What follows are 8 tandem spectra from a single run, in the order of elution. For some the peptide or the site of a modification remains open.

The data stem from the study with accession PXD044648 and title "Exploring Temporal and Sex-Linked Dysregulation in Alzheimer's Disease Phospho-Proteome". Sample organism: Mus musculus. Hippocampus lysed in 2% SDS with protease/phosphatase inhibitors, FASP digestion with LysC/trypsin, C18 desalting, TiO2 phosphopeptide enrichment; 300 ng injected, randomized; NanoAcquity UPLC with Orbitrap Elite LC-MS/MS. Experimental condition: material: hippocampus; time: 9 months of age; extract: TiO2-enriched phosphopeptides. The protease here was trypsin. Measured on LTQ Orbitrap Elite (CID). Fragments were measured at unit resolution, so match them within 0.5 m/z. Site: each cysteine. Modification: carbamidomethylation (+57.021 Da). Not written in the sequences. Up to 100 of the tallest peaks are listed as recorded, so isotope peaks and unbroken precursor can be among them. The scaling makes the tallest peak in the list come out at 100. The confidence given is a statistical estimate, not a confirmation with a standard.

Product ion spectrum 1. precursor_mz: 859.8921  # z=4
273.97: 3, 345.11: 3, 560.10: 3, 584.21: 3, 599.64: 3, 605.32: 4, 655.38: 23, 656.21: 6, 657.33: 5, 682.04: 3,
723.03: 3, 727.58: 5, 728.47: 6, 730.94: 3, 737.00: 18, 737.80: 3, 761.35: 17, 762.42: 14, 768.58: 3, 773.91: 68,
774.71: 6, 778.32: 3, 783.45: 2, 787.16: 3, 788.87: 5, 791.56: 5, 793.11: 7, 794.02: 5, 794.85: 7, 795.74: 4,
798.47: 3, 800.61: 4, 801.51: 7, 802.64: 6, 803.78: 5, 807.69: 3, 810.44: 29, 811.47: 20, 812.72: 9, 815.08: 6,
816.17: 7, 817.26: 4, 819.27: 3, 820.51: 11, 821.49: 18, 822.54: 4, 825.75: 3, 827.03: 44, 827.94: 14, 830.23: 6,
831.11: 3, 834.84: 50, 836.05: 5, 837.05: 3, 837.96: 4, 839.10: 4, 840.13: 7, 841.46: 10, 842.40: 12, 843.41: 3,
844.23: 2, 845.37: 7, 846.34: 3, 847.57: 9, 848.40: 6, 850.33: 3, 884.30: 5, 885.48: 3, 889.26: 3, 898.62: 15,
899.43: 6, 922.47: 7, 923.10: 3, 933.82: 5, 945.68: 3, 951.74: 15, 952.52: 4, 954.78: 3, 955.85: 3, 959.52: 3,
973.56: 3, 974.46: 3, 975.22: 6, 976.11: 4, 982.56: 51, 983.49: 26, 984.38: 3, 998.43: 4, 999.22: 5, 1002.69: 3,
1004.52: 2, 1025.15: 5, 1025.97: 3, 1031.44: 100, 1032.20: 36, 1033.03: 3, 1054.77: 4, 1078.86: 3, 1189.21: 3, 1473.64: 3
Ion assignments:
  847.57 y9
  898.62 y18 2+
  982.56 y20 2+ +PA
  655.38 y20 3+
  951.74 y29 3+
  1031.44 y32 3+ +PAA
  273.97 b3 +SDA
  345.11 b4 +A
  584.21 b7 +PAA
  737.00 b16 2+
  834.84 parent-H3PO4 4+
  848.40 y9 iso1
Assignment: SDAAPAASDSKPSSAEPAPSSKET(+79.97)PAASEAPSSAAK at M+1
Confidence: unlikely
Close rivals: SDAAPAASDSKPSSAEPAPS(+79.97)SKETPAASEAPSSAAK at M+1, unlikely; SDAAPAASDSKPSSAEPAPSSKETPAASEAPS(+79.97)SAAK at M+1, unlikely; SDAAPAASDSKPSSAEPAPSSKETPAAS(+79.97)EAPSSAAK at M+1, unlikely
These differ only in where the modification sits.

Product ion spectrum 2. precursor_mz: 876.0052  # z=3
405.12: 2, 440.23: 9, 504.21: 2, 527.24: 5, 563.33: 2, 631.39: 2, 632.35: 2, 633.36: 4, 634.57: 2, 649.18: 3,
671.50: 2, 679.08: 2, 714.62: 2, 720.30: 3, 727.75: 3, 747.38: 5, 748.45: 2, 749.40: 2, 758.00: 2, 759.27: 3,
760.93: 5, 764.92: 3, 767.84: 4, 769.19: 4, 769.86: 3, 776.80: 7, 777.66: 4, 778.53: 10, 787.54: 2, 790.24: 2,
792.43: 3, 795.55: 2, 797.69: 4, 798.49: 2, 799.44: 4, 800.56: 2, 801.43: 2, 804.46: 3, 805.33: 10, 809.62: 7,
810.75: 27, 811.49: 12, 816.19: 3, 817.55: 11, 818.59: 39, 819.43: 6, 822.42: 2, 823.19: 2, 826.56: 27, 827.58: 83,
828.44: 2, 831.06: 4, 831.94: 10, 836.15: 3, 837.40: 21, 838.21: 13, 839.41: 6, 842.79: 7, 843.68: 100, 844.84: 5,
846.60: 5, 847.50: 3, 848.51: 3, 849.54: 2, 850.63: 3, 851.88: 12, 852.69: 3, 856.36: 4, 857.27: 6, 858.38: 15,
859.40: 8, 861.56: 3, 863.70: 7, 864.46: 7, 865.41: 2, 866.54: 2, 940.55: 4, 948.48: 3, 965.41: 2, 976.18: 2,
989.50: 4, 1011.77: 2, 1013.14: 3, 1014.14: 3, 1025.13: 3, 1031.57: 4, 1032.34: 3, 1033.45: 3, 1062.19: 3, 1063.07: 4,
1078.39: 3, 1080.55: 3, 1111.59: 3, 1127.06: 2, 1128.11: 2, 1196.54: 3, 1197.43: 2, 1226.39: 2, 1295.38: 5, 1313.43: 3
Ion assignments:
  405.12 y3 +EEK
  504.21 y4 +V
  633.36 y5 +E
  837.40 b8
  965.41 b9 +K
  758.00 b14-H3PO4 2+
  1127.06 b20-H3PO4 2+
  843.68 parent-H3PO4 3+
  838.21 b8 iso1
Assignment: FSSQQASTKQS(+79.97)NAS(+79.97)S(+79.97)DVEVEEK
Confidence: unlikely
Close rivals: FSSQQAS(+79.97)T(+79.97)KQSNAS(+79.97)SDVEVEEK, unlikely; FSSQQAS(+79.97)TKQS(+79.97)NAS(+79.97)SDVEVEEK, unlikely; FSSQQAS(+79.97)T(+79.97)KQSNASS(+79.97)DVEVEEK, unlikely
These differ only in where the modification sits.

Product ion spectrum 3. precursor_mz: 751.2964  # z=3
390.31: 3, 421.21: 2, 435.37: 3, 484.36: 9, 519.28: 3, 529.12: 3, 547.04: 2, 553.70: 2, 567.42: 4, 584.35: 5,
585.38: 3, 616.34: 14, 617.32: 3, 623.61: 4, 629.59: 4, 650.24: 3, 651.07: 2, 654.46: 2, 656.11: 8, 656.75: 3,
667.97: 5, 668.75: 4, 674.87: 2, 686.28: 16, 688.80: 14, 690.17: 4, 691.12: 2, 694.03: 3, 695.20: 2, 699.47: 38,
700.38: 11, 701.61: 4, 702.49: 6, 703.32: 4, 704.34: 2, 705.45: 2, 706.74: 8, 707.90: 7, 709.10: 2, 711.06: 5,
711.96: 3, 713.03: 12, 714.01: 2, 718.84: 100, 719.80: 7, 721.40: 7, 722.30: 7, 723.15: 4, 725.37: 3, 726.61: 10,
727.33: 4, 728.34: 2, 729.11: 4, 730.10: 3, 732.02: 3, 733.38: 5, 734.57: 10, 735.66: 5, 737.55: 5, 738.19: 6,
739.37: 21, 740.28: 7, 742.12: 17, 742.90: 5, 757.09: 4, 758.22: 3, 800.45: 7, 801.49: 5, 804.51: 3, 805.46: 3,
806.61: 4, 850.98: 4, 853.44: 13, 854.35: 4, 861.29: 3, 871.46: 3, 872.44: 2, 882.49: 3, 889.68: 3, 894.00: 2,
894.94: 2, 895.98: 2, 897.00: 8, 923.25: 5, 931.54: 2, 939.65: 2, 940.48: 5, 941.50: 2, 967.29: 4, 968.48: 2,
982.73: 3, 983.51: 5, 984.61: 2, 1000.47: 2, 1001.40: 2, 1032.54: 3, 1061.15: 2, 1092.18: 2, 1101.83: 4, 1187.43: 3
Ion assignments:
  390.31 y3 +SKR
  484.36 y8 2+
  616.34 y10 2+ +PS(+79.97)
  897.00 y15 2+
  688.80 y18 3+ +PSS
  686.28 y6-NH3
  1187.43 b12-H3PO4
  726.61 b14-H3PO4 2+
  699.47 y12-H3PO4 2+ or y11 2+
  739.37 b8-H2O or y12-H2O 2+
  853.44 y14 2+ or y7-NH3
  718.84 parent-H3PO4 3+
Assignment: MGPSSSPIPS(+79.97)PS(+79.97)PS(+79.97)PTDSKR
Confidence: probable

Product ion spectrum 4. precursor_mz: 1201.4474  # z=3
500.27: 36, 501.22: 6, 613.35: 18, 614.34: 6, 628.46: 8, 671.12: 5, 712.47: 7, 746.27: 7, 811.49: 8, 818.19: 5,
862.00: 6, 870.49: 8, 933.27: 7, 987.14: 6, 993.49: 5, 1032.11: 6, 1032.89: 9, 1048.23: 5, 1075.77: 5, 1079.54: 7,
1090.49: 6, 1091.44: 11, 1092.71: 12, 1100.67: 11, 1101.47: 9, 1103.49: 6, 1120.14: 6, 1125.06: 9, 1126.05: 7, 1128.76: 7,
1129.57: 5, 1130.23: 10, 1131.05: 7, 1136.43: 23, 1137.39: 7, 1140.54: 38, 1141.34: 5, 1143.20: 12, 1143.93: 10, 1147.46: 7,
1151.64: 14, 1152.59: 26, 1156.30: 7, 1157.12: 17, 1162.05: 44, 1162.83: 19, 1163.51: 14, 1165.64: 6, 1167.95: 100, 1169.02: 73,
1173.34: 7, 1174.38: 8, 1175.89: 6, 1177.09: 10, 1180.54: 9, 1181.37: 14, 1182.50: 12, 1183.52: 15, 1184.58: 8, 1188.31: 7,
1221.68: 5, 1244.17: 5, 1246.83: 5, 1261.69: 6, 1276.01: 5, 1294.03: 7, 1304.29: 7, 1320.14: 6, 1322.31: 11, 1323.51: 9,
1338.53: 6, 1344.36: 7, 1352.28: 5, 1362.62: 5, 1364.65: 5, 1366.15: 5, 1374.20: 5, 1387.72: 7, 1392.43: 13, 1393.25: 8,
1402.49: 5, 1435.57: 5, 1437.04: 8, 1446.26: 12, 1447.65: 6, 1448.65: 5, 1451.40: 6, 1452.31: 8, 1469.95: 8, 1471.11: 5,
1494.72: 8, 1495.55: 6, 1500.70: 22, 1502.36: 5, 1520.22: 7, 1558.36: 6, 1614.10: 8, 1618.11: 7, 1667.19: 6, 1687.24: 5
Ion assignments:
  500.27 y4
  613.35 y5 +I
  712.47 y6 +V
  811.49 y7 +V
  1032.89 y17 2+
  1140.54 y19 2+ +SE
  1392.43 y23 2+
  1500.70 y25 2+ +SE
  1687.24 y28 2+ +EED
  818.19 b7
  933.27 b8 +D
  1180.54 y10-H2O
  1091.44 y19-H3PO4 2+
  1157.12 y20-H3PO4 2+
  1221.68 y21-H3PO4 2+
  1173.34 b10-H2O
  1446.26 b25-H3PO4 2+
  1125.06 b19-H3PO4 2+ or y28 3+
  1322.31 b11 or b22-H2O 2+
  501.22 y4 iso1
  614.34 y5 iso1
Assignment: EVEEDSEDEEMSEDEDDS(+79.97)S(+79.97)GEEEVVIPQKK at M+1
Confidence: unlikely
Close rivals: EVEEDSEDEEMS(+79.97)EDEDDS(+79.97)SGEEEVVIPQKK at M+1, unlikely; EVEEDSEDEEMS(+79.97)EDEDDSS(+79.97)GEEEVVIPQKK at M+1, unlikely
These differ only in where the modification sits.

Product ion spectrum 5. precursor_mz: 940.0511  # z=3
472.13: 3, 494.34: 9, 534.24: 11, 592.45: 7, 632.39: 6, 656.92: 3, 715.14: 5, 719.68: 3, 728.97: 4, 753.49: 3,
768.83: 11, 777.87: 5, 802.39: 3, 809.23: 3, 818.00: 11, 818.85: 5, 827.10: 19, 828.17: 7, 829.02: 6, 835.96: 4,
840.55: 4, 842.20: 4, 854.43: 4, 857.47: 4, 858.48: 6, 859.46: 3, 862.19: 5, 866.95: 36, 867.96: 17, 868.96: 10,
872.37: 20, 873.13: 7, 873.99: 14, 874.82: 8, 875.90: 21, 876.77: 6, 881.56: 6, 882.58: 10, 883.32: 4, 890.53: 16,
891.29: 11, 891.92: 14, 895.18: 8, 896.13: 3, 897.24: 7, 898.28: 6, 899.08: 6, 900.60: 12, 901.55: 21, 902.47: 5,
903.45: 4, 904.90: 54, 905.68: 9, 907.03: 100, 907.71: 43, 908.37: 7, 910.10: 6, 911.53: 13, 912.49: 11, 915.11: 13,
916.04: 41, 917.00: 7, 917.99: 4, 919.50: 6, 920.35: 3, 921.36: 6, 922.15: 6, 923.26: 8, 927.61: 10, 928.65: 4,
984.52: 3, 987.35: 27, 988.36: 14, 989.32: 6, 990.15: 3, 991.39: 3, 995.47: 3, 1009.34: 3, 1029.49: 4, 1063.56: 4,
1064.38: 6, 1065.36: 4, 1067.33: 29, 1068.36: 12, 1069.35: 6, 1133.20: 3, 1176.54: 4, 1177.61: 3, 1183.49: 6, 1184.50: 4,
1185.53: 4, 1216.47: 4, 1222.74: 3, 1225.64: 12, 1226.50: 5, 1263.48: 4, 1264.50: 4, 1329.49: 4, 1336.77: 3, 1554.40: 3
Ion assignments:
  472.13 y4
  890.53 y8
  987.35 y9 +P
  494.34 y9 2+
  1183.49 y11 +PV
  656.92 y12 2+ +E
  901.55 y23 3+
  995.47 b8
  818.00 b13 2+
  916.04 b15 2+ +PV
  872.37 y8-H2O
  919.50 y17-H3PO4 2+
  1064.38 b9-H3PO4
  768.83 b13-H3PO4 2+
  1222.74 b22-H3PO4 2+
  907.03 parent-H3PO4 3+
  988.36 y9 iso1
  1184.50 y11 iso1
Assignment: DENERAS(+79.97)LS(+79.97)PMDEPVPDSESPVEK at M+1
Confidence: possible
Close rivals: DENERASLS(+79.97)PMDEPVPDSES(+79.97)PVEK at M+1, unlikely; DENERASLS(+79.97)PMDEPVPDS(+79.97)ESPVEK at M+1, unlikely
These differ only in where the modification sits.

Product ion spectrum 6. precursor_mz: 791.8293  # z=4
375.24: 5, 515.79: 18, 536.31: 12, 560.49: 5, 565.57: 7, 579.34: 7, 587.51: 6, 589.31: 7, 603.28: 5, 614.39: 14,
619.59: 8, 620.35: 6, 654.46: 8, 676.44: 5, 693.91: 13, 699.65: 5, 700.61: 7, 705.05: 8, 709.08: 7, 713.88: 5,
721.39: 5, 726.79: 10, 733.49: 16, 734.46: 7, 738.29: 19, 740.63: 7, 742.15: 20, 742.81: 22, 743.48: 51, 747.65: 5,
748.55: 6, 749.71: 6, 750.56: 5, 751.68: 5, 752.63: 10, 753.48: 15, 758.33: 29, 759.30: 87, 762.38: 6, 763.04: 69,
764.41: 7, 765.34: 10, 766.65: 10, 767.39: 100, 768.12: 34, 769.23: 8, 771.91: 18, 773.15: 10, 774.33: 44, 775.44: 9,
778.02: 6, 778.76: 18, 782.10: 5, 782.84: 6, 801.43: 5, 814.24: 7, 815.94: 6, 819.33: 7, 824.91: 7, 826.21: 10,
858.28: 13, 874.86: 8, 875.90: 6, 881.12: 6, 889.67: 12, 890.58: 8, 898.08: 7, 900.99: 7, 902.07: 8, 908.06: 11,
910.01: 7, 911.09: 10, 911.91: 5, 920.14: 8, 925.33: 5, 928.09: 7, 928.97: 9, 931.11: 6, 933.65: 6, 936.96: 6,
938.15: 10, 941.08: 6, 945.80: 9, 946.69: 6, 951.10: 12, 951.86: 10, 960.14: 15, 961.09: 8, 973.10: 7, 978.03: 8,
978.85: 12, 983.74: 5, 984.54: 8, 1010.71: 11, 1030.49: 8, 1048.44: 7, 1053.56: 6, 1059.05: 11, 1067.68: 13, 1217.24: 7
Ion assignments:
  375.24 y3 +EAR
  603.28 y5 +EV
  819.33 y7 +SE
  1030.49 y9 +PN
  515.79 y9 2+
  693.91 y12 2+ +LEN
  758.33 y13 2+ +E
  768.12 b13 2+
  889.67 b15 2+ +IE
  945.80 b16 2+ +L
  1010.71 b17 2+ +E
  1067.68 b18 2+ +N
  759.30 b13-H2O 2+
Assignment: DNDDDQSDKGTY(+79.97)TIELENPNSEEVEAR at M+1
Confidence: possible
Close rivals: DNDDDQS(+79.97)DKGTYTIELENPNSEEVEAR at M+1, unlikely; DNDDDQSDKGT(+79.97)YTIELENPNSEEVEAR at M+1, unlikely
These differ only in where the modification sits.

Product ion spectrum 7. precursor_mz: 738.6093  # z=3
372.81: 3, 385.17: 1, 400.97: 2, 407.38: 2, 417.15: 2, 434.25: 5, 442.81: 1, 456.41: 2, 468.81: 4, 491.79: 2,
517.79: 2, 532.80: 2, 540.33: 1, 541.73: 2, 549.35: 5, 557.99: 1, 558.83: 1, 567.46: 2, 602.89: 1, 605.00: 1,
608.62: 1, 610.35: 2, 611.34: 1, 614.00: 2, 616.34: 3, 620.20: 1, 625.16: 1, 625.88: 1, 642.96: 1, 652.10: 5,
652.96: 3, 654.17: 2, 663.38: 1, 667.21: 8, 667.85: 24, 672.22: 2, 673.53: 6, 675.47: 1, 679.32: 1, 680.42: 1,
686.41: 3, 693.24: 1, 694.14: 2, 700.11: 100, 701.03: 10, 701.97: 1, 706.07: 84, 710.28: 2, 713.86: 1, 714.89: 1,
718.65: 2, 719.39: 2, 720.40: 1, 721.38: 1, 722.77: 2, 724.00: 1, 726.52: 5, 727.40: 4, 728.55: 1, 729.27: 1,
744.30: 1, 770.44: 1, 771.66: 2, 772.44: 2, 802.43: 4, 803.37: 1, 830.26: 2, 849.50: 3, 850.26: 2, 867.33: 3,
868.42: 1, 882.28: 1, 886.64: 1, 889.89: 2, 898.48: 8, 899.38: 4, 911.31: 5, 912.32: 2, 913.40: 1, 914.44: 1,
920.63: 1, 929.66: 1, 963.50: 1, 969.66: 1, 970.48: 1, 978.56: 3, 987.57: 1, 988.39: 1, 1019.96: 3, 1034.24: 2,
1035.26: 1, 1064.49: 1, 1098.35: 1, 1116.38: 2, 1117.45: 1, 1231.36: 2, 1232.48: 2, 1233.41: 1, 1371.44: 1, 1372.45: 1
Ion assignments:
  867.33 y7
  434.25 y7 2+
  517.79 y8 2+ +S(+79.97)
  898.48 y14 2+
  978.56 y15 2+ +C
  468.81 y8-H3PO4 2+
  706.07 parent-H3PO4 3+
  868.42 y7 iso1
Assignment: EECPRPMS(+79.97)IS(+79.97)PPDFS(+79.97)PK
Confidence: probable

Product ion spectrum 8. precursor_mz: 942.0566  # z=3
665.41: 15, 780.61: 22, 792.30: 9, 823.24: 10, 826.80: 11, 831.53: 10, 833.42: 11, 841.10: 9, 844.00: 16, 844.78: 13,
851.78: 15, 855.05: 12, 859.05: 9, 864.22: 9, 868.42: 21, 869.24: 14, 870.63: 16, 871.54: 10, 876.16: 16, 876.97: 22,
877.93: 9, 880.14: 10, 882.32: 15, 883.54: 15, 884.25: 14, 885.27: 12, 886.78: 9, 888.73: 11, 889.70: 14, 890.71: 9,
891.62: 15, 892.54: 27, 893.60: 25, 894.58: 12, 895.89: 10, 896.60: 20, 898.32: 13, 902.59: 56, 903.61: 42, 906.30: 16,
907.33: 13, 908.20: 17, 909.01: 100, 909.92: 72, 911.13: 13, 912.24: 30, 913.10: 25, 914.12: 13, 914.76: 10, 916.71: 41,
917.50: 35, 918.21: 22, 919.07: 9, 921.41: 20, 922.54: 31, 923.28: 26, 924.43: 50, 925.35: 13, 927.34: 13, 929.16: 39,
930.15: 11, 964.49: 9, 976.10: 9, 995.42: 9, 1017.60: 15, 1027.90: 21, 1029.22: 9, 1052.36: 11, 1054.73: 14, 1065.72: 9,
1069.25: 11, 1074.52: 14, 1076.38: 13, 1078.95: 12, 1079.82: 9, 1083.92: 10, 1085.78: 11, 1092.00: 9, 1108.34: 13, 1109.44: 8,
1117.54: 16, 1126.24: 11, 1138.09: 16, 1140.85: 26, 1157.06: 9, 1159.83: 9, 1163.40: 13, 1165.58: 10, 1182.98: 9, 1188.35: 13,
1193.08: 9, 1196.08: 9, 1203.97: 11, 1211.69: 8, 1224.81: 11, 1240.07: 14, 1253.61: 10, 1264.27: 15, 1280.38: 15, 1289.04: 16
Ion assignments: none made
Assignment: not identified